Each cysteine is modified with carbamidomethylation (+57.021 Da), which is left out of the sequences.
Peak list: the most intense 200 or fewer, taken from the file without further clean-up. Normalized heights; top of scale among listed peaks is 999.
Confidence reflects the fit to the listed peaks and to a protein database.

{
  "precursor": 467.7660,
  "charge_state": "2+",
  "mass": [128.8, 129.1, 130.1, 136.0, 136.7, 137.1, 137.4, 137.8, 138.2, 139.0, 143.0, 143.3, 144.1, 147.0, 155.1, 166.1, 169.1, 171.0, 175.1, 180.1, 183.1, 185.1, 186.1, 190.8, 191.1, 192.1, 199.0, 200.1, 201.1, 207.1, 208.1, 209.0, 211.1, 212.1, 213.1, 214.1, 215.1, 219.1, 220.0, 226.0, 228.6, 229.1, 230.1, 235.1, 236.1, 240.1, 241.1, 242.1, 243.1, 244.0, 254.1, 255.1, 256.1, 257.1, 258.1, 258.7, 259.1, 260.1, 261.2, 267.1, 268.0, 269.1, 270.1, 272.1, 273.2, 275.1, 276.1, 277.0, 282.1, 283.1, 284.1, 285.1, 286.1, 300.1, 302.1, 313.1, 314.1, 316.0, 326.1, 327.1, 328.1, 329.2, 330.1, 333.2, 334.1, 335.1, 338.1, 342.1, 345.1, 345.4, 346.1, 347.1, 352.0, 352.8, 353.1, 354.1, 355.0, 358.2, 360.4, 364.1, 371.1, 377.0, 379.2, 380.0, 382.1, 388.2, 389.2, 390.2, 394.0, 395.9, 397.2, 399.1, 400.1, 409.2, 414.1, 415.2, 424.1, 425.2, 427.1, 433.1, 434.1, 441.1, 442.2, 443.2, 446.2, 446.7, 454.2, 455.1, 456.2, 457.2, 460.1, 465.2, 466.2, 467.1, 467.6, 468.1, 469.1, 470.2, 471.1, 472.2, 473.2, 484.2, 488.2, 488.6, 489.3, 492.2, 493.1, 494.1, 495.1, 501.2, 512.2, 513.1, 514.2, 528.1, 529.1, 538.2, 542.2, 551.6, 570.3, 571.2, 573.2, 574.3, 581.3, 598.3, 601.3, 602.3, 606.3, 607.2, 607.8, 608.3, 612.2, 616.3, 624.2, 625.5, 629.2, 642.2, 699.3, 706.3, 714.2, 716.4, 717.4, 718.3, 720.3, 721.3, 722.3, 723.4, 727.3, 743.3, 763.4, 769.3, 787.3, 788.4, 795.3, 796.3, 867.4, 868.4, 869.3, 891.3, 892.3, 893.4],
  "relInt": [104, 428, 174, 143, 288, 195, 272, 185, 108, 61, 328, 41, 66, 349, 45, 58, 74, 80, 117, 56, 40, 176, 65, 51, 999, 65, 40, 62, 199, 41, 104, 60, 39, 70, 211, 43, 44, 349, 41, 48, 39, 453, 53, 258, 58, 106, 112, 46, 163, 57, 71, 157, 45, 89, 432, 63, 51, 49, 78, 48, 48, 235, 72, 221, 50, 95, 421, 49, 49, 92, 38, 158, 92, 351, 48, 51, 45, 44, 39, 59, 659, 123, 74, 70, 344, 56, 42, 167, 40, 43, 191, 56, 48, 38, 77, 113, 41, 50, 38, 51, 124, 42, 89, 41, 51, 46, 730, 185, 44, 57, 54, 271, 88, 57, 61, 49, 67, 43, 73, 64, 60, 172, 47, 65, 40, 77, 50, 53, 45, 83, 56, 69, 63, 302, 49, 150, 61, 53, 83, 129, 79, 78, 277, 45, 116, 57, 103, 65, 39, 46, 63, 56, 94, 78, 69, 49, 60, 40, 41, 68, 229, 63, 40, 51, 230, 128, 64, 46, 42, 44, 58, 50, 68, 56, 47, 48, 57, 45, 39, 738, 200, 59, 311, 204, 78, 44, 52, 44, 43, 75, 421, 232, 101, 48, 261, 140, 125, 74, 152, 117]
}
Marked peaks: y1-H2O+ = 129.1, y1+ = 147.0, a2+ = 191.1, b2-H2O+ = 201.1, b2+ = 219.1, y2+ = 276.1, b3+ = 334.1, y3-H2O+ = 371.1, y3+ = 389.2, y3+ iso1 = 390.2, y4+ = 488.2, y5+ = 601.3, y6+ = 716.4, y6+ iso1 = 717.4, y7+ = 787.3
Likeliest peptide: FADIVLEK, probability 0.99
PTMs: none
Error: +0.3 ppm
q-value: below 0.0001
Protein's organism: Trichodesmium erythraeum
Residues whose order the peaks leave open: none

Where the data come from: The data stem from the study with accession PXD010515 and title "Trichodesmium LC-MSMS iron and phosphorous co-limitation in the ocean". This sample is of Trichodesmium erythraeum IMS101 origin. Experimental condition: strain: IMS101. Proteins were subjected to digestion with trypsin. Tandem mass spectra were obtained on Orbitrap Fusion. MS2 resolution: low (0.5 m/z tolerance).